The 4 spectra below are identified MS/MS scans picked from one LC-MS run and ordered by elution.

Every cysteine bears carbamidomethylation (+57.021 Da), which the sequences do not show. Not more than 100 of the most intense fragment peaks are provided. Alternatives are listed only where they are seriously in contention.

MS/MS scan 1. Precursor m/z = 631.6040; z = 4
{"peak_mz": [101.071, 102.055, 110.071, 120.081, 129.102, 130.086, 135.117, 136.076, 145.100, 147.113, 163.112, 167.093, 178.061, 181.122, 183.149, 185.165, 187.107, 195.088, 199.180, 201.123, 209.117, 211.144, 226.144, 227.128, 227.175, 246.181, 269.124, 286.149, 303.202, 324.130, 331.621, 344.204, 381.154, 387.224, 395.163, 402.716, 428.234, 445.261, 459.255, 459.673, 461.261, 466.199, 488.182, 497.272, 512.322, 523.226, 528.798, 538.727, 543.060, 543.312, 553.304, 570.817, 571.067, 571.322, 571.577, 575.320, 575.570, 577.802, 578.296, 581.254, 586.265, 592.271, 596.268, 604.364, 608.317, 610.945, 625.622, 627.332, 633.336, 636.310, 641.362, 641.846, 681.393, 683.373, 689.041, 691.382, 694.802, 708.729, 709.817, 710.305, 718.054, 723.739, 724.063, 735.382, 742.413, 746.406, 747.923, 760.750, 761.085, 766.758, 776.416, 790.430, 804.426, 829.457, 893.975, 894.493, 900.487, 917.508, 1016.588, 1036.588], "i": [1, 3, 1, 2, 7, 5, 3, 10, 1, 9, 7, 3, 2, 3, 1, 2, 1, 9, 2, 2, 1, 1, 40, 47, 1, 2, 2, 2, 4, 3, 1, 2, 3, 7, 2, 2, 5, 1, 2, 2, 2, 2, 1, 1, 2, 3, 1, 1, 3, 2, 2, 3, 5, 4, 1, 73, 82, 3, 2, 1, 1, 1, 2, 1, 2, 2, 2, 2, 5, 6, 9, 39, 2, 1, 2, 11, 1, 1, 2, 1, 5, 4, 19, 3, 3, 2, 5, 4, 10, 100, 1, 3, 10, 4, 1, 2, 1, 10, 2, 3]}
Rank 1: PKERIIEYLVPERGPERGLGSK
Chance of being right: 0.90
Monoisotopic mass: 2522.3969 Da
Protein: Formimidoyltransferase-cyclodeaminase (FTCD, O95954)
Residues: 317-338
Species: Homo sapiens
Residues the ladder does not order: P1-K2, R4-I6, P11-E12, G14-P15, E16-S21
Assigned peaks:
- y20^3+, 766.758
- y20^4+ iso1, 575.570
- y20^4+, 575.320
- y12^2+, 641.846
- y13^2+, 691.382
- imm. Y, 136.076
- y1, 147.113
- y1-H2O, 129.102
- y4-NH3, 387.224
- y14^2+, 747.923
- y1-NH3, 130.086
- y12-NH3^2+, 633.336
- y12^3+, 428.234
- y15^2+, 829.457
- y19^3+, 723.739
- imm. E, 102.055
- y19^4+, 543.060
- y19^4+ iso1, 543.312
- y13^3+, 461.261
- internal ERII, 512.322
- y15^3+, 553.304
- y7, 746.406
- y16^2+, 893.975
- y9, 900.487
- y10^2+, 528.798

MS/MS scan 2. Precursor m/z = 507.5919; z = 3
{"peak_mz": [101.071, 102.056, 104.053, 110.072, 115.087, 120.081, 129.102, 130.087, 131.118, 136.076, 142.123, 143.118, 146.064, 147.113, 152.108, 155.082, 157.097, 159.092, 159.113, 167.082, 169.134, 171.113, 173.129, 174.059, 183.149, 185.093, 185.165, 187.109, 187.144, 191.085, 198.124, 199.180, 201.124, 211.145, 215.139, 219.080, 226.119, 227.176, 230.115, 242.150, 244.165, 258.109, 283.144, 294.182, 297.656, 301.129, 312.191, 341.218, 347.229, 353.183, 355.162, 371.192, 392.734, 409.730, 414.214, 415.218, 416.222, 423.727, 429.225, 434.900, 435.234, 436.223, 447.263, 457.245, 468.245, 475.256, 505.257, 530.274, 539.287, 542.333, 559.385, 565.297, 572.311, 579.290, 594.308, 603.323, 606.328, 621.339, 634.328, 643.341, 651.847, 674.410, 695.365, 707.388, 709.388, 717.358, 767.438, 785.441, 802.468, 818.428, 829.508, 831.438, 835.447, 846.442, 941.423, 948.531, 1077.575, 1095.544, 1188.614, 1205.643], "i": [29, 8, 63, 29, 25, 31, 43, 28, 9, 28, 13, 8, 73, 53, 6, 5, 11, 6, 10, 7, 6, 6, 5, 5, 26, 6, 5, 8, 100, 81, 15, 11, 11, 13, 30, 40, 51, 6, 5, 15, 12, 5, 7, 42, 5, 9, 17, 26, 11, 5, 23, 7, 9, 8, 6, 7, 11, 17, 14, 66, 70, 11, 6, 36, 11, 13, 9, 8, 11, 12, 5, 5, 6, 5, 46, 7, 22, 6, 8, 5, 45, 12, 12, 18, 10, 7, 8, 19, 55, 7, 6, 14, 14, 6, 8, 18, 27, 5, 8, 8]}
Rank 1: MSPQELQLHYFK
Chance of being right: 0.99
Monoisotopic mass: 1519.7493 Da
Protein: Multiple coagulation factor deficiency protein 2 (MCFD2, Q8NI22)
Residues: 67-78
Species: Homo sapiens
Residues the ladder does not order: none
Assigned peaks:
- a2, 191.085
- y10^3+ iso1, 435.234
- y10^3+, 434.900
- imm. M, 104.053
- y1, 147.113
- y4, 594.308
- y10^2+, 651.847
- y1-H2O, 129.102
- y2, 294.182
- b2, 219.080
- y3, 457.245
- imm. F, 120.081
- imm. H, 110.072
- imm. Q, 101.071
- y1-NH3, 130.087
- imm. Y, 136.076
- y8, 1077.575
- internal PQE, 355.162
- y5, 707.388
- y7, 948.531
- y6, 835.447
- y11^2+, 695.365
- y8^2+, 539.287
- internal PQEL, 468.245
- internal PQELQL, 709.388
- imm. E, 102.056
- y9-NH3, 1188.614
- y9, 1205.643
- y9^2+, 603.323
- y6-NH3, 818.428
- internal QEL, 371.192
- internal LHY, 414.214
- y4^2+, 297.656
- internal QEL-H2O, 353.183

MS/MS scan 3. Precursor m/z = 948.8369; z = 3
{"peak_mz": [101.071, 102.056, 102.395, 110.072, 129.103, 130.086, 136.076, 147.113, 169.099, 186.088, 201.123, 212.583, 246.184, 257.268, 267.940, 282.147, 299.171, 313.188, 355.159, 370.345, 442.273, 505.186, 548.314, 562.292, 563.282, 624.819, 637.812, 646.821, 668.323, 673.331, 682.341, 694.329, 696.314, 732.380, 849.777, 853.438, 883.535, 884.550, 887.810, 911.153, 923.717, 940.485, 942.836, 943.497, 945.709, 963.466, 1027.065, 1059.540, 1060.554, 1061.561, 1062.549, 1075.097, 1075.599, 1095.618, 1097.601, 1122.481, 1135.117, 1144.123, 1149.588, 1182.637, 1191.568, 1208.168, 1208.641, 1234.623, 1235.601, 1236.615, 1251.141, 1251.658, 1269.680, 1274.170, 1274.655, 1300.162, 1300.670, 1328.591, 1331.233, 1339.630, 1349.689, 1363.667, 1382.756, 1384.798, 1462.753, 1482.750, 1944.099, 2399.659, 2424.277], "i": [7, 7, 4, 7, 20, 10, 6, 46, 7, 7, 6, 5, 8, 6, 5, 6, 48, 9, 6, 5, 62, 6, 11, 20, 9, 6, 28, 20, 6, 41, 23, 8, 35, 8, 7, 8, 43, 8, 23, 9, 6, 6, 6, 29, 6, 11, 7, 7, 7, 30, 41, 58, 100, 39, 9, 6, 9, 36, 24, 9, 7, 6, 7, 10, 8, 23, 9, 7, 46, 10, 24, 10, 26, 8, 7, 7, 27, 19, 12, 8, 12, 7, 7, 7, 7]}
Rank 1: NALMEHPAVVETAVISSPDPVRGEVVK
Chance of being right: 0.99
Monoisotopic mass: 2843.4851 Da
Protein: Acyl-coenzyme A synthetase ACSM2A, mitochondrial (ACSM2A, Q08AH3)
Residues: 480-506
Species: Homo sapiens
Residues the ladder does not order: N1-A2, E5-H6, P7-V9, P18-D19, P20-V25
Assigned peaks:
- y21^2+ iso1, 1075.599
- y8^2+, 442.273
- y21^2+, 1075.097
- b3, 299.171
- y12, 1269.680
- y1, 147.113
- y8, 883.535
- b13-H2O^2+, 673.331
- b10, 1062.549
- y10, 1095.618
- b6, 696.314
- b12-H2O^2+, 637.812
- b26^2+, 1349.689
- b25^2+ iso1, 1300.670
- b13^2+, 682.341
- y1-H2O, 129.103
- b12^2+, 646.821
- b13, 1363.667
- y13, 1382.756
- b14, 1462.753
- y10^2+, 548.314
- b9, 963.466
- b25^2+, 1300.162
- y1-NH3, 130.086
- y11, 1182.637
- y22-NH3^2+, 1135.117
- y2, 246.184
- b11, 1191.568
- y12-H2O, 1251.658
- imm. H, 110.072
- internal PA, 169.099
- imm. E, 102.056
- b2, 186.088
- y23^2+, 1208.168
- b3-NH3, 282.147
- prec-H2O^3+, 942.836
- a6, 668.323
- internal IS, 201.123

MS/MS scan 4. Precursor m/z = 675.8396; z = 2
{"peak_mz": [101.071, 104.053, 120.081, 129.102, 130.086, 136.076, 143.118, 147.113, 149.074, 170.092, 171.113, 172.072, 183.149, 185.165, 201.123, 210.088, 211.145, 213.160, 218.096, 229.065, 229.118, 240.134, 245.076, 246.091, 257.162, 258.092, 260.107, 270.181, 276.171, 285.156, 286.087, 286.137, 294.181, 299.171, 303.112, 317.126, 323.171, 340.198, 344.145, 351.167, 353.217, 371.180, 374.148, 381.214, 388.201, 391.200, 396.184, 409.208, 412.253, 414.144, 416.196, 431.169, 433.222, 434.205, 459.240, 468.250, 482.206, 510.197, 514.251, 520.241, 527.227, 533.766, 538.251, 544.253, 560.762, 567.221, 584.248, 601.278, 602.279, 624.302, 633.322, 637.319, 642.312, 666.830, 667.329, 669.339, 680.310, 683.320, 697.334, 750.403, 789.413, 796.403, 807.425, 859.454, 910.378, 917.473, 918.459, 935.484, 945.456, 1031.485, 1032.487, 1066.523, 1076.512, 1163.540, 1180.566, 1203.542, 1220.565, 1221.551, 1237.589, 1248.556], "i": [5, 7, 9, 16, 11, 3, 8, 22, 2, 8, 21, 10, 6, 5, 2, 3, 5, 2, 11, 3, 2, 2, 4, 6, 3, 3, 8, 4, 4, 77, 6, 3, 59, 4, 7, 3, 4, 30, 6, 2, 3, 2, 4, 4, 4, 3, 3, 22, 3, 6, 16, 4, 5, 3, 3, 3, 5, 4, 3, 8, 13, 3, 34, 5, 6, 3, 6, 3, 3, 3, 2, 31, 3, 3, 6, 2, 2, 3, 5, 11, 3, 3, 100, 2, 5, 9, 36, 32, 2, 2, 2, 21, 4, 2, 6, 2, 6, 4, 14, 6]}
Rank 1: LGNMQGLVEDFK
Chance of being right: 0.99
Monoisotopic mass: 1349.6649 Da
Protein: Keratin, type II cytoskeletal 8 (KRT8, P05787)
Residues: 165-176
Species: Homo sapiens
Residues the ladder does not order: none
Assigned peaks:
- y7, 807.425
- b3, 285.156
- y2, 294.181
- y8-NH3, 918.459
- y4, 538.251
- y8, 935.484
- y5, 637.319
- y1, 147.113
- y3, 409.208
- y9, 1066.523
- b2, 171.113
- b4, 416.196
- y1-H2O, 129.102
- y11, 1237.589
- b5-NH3, 527.227
- internal NM-CO, 218.096
- y6, 750.403
- y1-NH3, 130.086
- internal GN, 172.072
- imm. F, 120.081
- y8-H2O, 917.473
- a2, 143.118
- internal MQ, 260.107
- y4-H2O, 520.241
- internal GNM, 303.112
- imm. M, 104.053
- prec-NH3^2+, 667.329
- b6-NH3, 584.248
- internal VED, 344.145
- internal NM, 246.091
- y11-NH3, 1220.565
- y10, 1180.566
- imm. Q, 101.071
- b5, 544.253
- b7-NH3, 697.334
- internal LV-CO, 185.165
- internal NMQ, 374.148
- internal QGL, 299.171
- internal GNMQ, 431.169
- a4, 388.201
- internal ED, 245.076
- y2-H2O, 276.171
- internal GLV, 270.181
- y8^2+, 468.250
- b8-NH3, 796.403
- y8-H2O^2+, 459.240
- prec-H2O^2+, 666.830
- y7-H2O, 789.413
- b6, 601.278
- a3, 257.162
- y3-H2O, 391.200
- y9^2+, 533.766
- internal MQG, 317.126
- internal VE-CO, 201.123
- internal LV, 213.160
- y10-NH3, 1163.540
- internal VE, 229.118

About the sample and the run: Species sampled: Homo sapiens. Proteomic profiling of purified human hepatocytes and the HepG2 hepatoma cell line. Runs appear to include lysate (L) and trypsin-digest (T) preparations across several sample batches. The sample: method: Q Exactive, LC-MS/MS. MS/MS fragmentation: HCD.